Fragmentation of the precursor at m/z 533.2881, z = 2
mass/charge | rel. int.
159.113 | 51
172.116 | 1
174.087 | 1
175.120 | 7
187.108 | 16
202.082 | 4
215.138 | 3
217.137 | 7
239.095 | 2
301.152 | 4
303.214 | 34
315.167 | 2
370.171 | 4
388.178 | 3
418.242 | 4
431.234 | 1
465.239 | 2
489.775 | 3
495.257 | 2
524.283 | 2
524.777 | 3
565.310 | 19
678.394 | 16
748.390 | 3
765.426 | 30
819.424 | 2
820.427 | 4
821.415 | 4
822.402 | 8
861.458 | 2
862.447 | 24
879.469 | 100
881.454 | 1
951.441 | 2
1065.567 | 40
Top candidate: SVNSLFDKR, firm
Molecular formula: C46H76N14O15; Calculated mass: 1064.5615 Da; Precursor error: +0.2 ppm; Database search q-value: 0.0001; Protein: Tetraspanin (LOC113506671, A0A7E5WXS0); Location: 116-124; Organism: Trichoplusia ni; Stretches of unproven order: none
Ions assigned: 175.120 (y1); 303.214 (y2); 418.242 (y3); 565.310 (y4); 678.394 (y5); 765.426 (y6); 879.469 (y7); 489.775 (y8^2); 187.108 (b2); 301.152 (b3); 861.458 (y7-18); 862.447 (y7-17); 431.234 (y7-18^2); 370.171 (b4-18); 159.113 (a2); 524.283 (precursor-18^2); 524.777 (precursor-17^2); 1065.567 (precursor); 174.087 (internal-NS-28); 202.082 (internal-NS); 315.167 (internal-NSL)

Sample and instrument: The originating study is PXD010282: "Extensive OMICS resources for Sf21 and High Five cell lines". Organisms in this study: Spodoptera frugiperda and Trichoplusia ni. Experimental condition: strain: High Five; material: cells; extract: tryptic peptides, high pH reversed-phase prefractionated; method: MaxQuant Andromeda peak list, HCD FTMS. Digestion of the proteins employed trypsin. Multiply charged fragments may be listed at their singly charged m/z, since the data were charge-deconvoluted.